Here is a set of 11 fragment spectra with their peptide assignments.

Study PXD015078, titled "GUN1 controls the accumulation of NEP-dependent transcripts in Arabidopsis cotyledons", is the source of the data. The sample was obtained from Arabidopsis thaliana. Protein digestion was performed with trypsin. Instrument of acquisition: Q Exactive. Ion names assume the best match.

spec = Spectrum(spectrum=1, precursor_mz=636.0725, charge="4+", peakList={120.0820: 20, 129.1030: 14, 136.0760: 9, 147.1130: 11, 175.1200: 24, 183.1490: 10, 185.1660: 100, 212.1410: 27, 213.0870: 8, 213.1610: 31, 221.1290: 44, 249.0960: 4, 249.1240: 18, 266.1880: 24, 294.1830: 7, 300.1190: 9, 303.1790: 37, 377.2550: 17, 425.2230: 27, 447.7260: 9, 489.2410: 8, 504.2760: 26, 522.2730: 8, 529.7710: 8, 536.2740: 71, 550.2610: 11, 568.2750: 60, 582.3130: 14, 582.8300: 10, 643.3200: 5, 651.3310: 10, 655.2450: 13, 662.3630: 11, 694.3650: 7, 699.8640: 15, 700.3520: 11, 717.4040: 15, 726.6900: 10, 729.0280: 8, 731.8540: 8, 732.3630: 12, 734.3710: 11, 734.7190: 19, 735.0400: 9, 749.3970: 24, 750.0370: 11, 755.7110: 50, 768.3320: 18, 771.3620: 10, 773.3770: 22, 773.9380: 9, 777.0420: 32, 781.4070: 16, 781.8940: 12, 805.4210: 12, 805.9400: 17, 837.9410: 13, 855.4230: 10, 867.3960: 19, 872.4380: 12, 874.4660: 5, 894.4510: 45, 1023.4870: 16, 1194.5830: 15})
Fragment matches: 175.1200 y1 | 303.1790 y3 | 568.2750 y10++ | 781.4070 y14++ | 837.9410 y15++ | 729.0280 y20+++ | 777.0420 y22+++ | 213.1610 b2 | 867.3960 b9 | 536.2740 y10-CH4SO++ | 749.3970 y14-CH4SO++ | 805.9400 y15-CH4SO++ | 185.1660 a2
Peptide: LVSGGSDNHLVLVDLRPM(ox)GM(ox)DGAR
Reliability: 0.90

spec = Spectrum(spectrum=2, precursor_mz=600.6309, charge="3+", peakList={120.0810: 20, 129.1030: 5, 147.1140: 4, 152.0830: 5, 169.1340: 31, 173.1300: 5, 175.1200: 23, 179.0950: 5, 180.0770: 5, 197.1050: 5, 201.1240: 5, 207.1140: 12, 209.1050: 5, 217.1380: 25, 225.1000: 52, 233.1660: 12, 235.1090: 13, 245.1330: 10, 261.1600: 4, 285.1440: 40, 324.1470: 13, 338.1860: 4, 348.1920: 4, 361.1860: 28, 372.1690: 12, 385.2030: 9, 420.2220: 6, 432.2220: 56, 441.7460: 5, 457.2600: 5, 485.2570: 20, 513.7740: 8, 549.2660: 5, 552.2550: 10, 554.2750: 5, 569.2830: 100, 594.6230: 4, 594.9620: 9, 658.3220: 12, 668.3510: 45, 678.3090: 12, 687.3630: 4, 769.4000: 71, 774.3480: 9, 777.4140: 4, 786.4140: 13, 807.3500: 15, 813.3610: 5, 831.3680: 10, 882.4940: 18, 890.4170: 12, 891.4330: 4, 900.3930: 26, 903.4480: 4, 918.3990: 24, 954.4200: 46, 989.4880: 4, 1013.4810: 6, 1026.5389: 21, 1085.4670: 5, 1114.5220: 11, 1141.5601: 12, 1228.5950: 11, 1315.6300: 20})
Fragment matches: 175.1200 y1 | 361.1860 y3 | 432.2220 y4 | 569.2830 y5 | 285.1440 y5++ | 668.3510 y6 | 769.4000 y7 | 385.2030 y7++ | 882.4940 y8 | 441.7460 y8++ | 1026.5389 y10 | 513.7740 y10++ | 1141.5601 y11 | 1228.5950 y12 | 1315.6300 y13 | 658.3220 y13++ | 225.1000 b2 | 372.1690 b3 | 485.2570 b4 | 774.3480 b7 | 831.3680 b8 | 918.3990 b9 | 552.2550 y5-NH3 | 554.2750 b5-H2O | 813.3610 b8-H2O | 900.3930 b9-H2O | 1013.4810 b10-H2O | 1114.5220 b11-H2O | 197.1050 a2 | 457.2600 a4 | 594.6230 prec-H2O+++ | 594.9620 prec-NH3+++ | 173.1300 LS-CO internal | 201.1240 LS internal | 207.1140 SF-CO internal | 209.1050 HA internal | 233.1660 FL-CO internal | 235.1090 SF internal | 261.1600 FL internal | 338.1860 TVH internal | 348.1920 SFL internal | 120.0810 F immonium
Peptide: HSFLSSDGSLTVHAGER
Reliability: 0.99

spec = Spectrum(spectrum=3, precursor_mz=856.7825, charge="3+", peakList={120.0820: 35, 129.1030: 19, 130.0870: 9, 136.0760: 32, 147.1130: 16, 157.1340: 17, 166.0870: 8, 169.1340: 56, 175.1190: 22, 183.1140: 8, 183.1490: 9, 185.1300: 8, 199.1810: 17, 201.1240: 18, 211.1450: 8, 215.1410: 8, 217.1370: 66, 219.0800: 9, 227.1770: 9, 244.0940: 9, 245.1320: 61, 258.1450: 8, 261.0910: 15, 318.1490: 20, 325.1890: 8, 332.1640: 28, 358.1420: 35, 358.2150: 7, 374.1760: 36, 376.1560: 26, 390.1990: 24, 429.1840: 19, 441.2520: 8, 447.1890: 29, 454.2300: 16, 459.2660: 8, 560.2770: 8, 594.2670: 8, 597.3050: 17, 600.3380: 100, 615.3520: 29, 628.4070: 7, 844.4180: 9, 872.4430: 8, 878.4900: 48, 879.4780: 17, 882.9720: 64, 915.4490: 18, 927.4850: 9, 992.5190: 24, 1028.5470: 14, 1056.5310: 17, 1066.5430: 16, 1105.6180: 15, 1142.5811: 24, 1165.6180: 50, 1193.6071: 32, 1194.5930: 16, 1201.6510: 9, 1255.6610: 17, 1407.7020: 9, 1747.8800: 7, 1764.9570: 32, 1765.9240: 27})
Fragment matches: 147.1130 y1 | 390.1990 y3 | 600.3380 y5 | 927.4850 y8 | 1056.5310 y9 | 1193.6071 y10 | 597.3050 y10++ | 1407.7020 y12 | 1764.9570 y15 | 882.9720 y15++ | 245.1320 b2 | 374.1760 b3 | 129.1030 y1-H2O | 130.0870 y1-NH3 | 258.1450 y2-H2O | 1747.8800 y15-NH3 | 217.1370 a2 | 318.1490 VM(ox)A internal | 325.1890 PIN internal | 332.1640 M(ox)AI internal | 358.1420 EVM(ox)-H2O internal | 358.2150 IPF internal | 376.1560 EVM(ox) internal | 447.1890 EVM(ox)A internal | 454.2300 PINE internal | 120.0820 F immonium
Peptide: IMEVM(ox)AIPFLTIHENNVPINEK
Reliability: 0.90

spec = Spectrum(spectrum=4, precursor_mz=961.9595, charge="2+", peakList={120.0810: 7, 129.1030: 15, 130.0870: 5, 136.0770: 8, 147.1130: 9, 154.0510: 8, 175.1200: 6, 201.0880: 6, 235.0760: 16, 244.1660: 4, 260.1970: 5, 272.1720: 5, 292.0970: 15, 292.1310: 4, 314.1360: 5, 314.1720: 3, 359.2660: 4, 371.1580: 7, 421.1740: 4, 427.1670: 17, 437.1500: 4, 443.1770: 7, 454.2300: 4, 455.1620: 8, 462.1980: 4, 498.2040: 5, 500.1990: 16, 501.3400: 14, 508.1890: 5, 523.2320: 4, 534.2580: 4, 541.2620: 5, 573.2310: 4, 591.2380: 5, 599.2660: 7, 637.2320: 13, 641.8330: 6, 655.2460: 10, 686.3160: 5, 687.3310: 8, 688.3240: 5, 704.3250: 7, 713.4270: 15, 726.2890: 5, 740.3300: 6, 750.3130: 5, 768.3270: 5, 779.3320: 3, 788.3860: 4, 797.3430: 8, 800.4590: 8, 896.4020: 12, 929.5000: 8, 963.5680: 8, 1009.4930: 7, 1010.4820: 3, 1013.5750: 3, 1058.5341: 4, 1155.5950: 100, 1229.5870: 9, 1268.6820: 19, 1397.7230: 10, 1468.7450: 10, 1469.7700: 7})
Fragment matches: 147.1130 y1 | 260.1970 y2 | 359.2660 y3 | 501.3400 y5 | 713.4270 y7 | 800.4590 y8 | 929.5000 y9 | 1058.5341 y10 | 1155.5950 y11 | 1268.6820 y12 | 1397.7230 y13 | 1468.7450 y14 | 235.0760 b2 | 292.0970 b3 | 455.1620 b4 | 655.2460 b6 | 768.3270 b7 | 129.1030 y1-H2O | 130.0870 y1-NH3 | 437.1500 b4-H2O | 462.1980 b5-CH4SO | 508.1890 b5-H2O | 637.2320 b6-H2O | 704.3250 b7-CH4SO | 750.3130 b7-H2O | 427.1670 a4 | 740.3300 a7 | 201.0880 AE internal | 292.1310 GYA internal | 314.1360 ESP internal | 314.1720 AEL internal | 371.1580 SPDA internal | 421.1740 GYAE internal | 443.1770 PEES internal | 454.2300 PDAAV internal | 136.0770 Y immonium
Peptide: SM(ox)GYAELPEESPDAAVLK
Reliability: 0.99
Protein's organism: Arabidopsis thaliana

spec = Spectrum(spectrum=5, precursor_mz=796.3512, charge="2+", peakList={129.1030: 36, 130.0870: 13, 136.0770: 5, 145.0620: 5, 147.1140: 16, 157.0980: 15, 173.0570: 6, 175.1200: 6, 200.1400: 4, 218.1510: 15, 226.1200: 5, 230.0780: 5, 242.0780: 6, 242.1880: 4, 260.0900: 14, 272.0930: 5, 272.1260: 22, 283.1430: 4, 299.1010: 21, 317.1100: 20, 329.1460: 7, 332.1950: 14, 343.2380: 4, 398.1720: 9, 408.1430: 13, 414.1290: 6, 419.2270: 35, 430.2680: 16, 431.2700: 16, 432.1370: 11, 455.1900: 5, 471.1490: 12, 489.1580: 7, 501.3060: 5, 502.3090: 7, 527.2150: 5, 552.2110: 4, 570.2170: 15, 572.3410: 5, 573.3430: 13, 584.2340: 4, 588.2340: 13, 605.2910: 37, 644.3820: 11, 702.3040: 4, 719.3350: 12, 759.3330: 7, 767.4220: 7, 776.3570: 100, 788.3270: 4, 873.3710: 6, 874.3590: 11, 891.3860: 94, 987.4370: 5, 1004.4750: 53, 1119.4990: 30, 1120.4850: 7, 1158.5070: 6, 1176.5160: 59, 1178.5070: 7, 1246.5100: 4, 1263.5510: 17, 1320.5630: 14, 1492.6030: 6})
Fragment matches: 147.1140 y1 | 218.1510 y2 | 332.1950 y3 | 419.2270 y4 | 605.2910 y6 | 719.3350 y7 | 776.3570 y8 | 891.3860 y9 | 1004.4750 y10 | 1119.4990 y11 | 1176.5160 y12 | 1263.5510 y13 | 1320.5630 y14 | 157.0980 b2 | 272.1260 b3 | 329.1460 b4 | 588.2340 b7 | 873.3710 b10 | 130.0870 y1-NH3 | 200.1400 y2-H2O | 702.3040 y7-NH3 | 759.3330 y8-NH3 | 874.3590 y9-NH3 | 987.4370 y10-NH3 | 1158.5070 y12-H2O | 1246.5100 y13-NH3 | 398.1720 b5-H2O | 455.1900 b6-H2O | 570.2170 b7-H2O | 129.1030 a2 | 145.0620 GS internal | 173.0570 GD internal | 230.0780 GDG internal | 242.0780 DGS-H2O internal | 260.0900 DGS internal | 317.1100 GDGS internal
Peptide: VGDGSGDLDGNGESNAK
Reliability: 0.99

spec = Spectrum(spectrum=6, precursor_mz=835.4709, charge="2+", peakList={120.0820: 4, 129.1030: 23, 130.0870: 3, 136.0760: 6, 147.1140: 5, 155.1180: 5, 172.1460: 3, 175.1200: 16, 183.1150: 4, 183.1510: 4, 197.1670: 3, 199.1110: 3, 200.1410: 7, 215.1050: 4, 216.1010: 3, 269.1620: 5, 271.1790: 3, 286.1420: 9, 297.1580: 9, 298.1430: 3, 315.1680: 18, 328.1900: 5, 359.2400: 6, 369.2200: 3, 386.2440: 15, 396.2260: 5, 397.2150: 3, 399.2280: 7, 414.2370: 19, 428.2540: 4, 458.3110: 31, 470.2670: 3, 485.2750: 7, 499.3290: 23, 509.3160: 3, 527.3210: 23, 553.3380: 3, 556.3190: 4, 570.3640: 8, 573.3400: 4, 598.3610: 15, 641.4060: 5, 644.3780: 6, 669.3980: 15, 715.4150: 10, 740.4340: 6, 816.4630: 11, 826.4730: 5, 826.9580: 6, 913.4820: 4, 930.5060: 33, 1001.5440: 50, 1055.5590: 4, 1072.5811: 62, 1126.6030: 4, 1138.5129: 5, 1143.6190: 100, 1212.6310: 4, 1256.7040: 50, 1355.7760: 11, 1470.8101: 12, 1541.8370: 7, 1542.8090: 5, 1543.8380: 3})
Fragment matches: 175.1200 y1 | 359.2400 y3 | 458.3110 y4 | 573.3400 y5 | 644.3780 y6 | 715.4150 y7 | 816.4630 y8 | 930.5060 y9 | 1001.5440 y10 | 1072.5811 y11 | 1143.6190 y12 | 1256.7040 y13 | 1355.7760 y14 | 1470.8101 y15 | 1541.8370 y16 | 200.1410 b2 | 315.1680 b3 | 414.2370 b4 | 527.3210 b5 | 598.3610 b6 | 669.3980 b7 | 740.4340 b8 | 1212.6310 b13 | 271.1790 y2-NH3 | 913.4820 y9-NH3 | 1055.5590 y11-NH3 | 183.1150 b2-NH3 | 297.1580 b3-H2O | 298.1430 b3-NH3 | 396.2260 b4-H2O | 397.2150 b4-NH3 | 509.3160 b5-H2O | 172.1460 a2 | 386.2440 a4 | 499.3290 a5 | 570.3640 a6 | 641.4060 a7 | 826.4730 prec-H2O++ | 826.9580 prec-NH3++ | 215.1050 DV internal | 216.1010 NT internal | 286.1420 ADV internal | 328.1900 DVI internal | 399.2280 ADVI internal
Peptide: KADVIAAANTAADVALR
Reliability: 0.99
Protein's organism: Arabidopsis thaliana

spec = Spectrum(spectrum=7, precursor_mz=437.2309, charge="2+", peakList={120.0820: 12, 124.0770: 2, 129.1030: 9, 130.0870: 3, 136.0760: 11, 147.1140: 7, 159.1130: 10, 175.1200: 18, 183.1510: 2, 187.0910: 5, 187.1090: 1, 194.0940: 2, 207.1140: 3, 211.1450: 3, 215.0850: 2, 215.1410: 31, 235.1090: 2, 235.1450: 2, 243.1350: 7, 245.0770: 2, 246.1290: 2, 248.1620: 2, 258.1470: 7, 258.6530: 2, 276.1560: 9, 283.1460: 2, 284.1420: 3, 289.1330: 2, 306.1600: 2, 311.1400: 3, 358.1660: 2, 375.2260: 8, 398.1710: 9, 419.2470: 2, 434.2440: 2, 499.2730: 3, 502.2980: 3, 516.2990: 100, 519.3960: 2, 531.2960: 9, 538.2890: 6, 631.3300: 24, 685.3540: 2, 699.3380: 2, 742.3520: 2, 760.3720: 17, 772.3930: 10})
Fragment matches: 175.1200 y1 | 306.1600 y2 | 419.2470 y3 | 516.2990 y4 | 258.6530 y4++ | 631.3300 y5 | 760.3720 y6 | 243.1350 b2 | 358.1660 b3 | 699.3380 b6 | 289.1330 y2-NH3 | 499.2730 y4-NH3 | 742.3520 y6-H2O | 215.1410 a2 | 183.1510 PI-CO internal | 211.1450 PI internal | 245.0770 ED internal
Peptide: IEDPIMR
Reliability: 0.99

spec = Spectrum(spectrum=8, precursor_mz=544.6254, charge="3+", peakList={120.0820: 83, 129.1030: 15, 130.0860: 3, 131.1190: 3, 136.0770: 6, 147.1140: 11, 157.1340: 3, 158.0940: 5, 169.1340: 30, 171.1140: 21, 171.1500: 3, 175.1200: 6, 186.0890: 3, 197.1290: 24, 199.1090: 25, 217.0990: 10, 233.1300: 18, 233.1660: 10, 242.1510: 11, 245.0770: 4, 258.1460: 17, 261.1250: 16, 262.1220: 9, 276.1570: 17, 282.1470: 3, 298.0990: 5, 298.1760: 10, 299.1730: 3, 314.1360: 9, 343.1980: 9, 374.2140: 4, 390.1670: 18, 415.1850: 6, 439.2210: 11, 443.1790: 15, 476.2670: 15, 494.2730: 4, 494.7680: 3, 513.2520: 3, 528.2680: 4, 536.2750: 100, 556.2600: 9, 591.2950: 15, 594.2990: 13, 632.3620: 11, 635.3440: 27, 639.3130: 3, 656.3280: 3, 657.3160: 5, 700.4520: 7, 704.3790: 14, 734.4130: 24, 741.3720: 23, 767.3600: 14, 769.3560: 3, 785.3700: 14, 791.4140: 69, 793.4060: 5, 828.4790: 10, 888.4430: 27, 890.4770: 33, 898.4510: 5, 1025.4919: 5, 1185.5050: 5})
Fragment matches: 147.1140 y1 | 276.1570 y2 | 439.2210 y3 | 536.2750 y4 | 635.3440 y5 | 734.4130 y6 | 242.1510 b2 | 343.1980 b3 | 656.3280 b6 | 785.3700 b7 | 898.4510 b8 | 129.1030 y1-H2O | 130.0860 y1-NH3 | 258.1460 y2-H2O | 767.3600 b7-H2O | 314.1360 PTD internal | 390.1670 PYE internal | 415.1850 TPTD internal | 443.1790 PTDE internal | 556.2600 PTDEI internal | 136.0770 Y immonium
Peptide: IQTPTDEIVVPYEK
Reliability: 0.99

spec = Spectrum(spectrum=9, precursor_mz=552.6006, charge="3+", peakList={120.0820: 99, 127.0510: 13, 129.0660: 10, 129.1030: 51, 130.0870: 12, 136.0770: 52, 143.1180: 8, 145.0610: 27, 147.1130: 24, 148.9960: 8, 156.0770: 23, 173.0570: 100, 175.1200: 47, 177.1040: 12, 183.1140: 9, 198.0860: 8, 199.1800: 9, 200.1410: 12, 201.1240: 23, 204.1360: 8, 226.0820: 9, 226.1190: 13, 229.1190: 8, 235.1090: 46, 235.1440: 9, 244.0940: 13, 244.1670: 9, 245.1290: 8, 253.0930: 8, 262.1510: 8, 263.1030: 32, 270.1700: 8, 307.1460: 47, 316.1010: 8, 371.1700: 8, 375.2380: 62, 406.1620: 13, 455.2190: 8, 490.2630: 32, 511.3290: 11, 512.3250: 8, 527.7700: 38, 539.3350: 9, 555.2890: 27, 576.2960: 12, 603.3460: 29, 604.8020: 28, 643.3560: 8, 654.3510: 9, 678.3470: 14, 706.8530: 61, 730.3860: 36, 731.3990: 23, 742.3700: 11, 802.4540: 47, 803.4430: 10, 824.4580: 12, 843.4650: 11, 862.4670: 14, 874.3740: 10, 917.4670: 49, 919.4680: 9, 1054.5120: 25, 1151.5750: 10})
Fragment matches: 175.1200 y1 | 262.1510 y2 | 375.2380 y3 | 490.2630 y4 | 603.3460 y5 | 731.3990 y6 | 802.4540 y7 | 917.4670 y8 | 1054.5120 y9 | 527.7700 y9++ | 1151.5750 y10 | 576.2960 y10++ | 604.8020 y11++ | 678.3470 y12++ | 706.8530 y13++ | 742.3700 y14++ | 173.0570 b2 | 244.0940 b3 | 245.1290 y2-NH3 | 226.0820 b3-H2O | 145.0610 a2 | 129.0660 GA internal | 183.1140 LS-H2O internal | 201.1240 LS internal | 229.1190 LD internal | 253.0930 HD internal | 120.0820 F immonium
Peptide: DGAGFGPHDAQLDLSR
Reliability: 0.99

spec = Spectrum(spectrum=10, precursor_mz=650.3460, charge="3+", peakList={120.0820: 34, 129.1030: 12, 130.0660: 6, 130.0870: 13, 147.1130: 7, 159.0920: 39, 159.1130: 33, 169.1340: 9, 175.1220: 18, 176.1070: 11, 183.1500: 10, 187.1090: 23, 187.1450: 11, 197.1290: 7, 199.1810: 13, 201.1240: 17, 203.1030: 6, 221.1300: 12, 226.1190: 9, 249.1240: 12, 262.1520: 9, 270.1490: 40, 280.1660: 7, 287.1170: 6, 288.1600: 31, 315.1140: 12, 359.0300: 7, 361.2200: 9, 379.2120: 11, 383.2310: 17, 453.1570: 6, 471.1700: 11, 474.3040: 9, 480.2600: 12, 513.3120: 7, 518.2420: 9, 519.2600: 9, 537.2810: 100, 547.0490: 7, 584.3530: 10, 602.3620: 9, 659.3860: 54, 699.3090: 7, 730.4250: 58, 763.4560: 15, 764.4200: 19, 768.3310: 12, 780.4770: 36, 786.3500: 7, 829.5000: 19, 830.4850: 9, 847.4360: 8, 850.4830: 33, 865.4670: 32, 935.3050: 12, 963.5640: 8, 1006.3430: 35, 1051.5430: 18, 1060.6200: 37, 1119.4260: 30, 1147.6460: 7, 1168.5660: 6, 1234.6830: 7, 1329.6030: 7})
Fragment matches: 175.1220 y1 | 379.2120 y3 | 480.2600 y4 | 537.2810 y5 | 763.4560 y7 | 850.4830 y8 | 963.5640 y9 | 1060.6200 y10 | 1147.6460 y11 | 1234.6830 y12 | 187.1090 b2 | 288.1600 b3 | 270.1490 b3-H2O | 383.2310 b4-H2O | 1168.5660 b12-H2O | 159.1130 a2 | 315.1140 PGC(cam) internal | 120.0820 F immonium
Peptide: SVTLPGC(cam)SSPLSLLGTGFR
Reliability: 0.99

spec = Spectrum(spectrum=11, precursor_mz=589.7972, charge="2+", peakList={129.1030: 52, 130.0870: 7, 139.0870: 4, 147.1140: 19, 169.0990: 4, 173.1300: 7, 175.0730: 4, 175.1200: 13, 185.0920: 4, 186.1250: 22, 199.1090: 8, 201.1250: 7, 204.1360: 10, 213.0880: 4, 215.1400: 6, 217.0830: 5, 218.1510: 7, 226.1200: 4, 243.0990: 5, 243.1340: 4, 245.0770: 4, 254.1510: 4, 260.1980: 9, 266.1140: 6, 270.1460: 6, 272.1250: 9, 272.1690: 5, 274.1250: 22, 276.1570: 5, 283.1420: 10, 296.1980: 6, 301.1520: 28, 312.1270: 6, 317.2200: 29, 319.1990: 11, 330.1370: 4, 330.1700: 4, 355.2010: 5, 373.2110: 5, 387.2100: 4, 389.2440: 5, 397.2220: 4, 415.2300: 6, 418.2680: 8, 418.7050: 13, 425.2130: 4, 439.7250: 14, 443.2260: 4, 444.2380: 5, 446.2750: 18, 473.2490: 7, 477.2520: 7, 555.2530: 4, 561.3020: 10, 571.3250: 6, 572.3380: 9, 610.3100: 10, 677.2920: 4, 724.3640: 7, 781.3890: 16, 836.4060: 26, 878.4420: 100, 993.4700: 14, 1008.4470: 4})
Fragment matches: 175.1200 y1 | 446.2750 y4 | 561.3020 y5 | 724.3640 y6 | 781.3890 y7 | 878.4420 y8 | 439.7250 y8++ | 993.4700 y9 | 186.1250 b2 | 301.1520 b3 | 169.0990 b2-NH3 | 283.1420 b3-H2O
Peptide: GKDPGYDASLR
Reliability: 0.99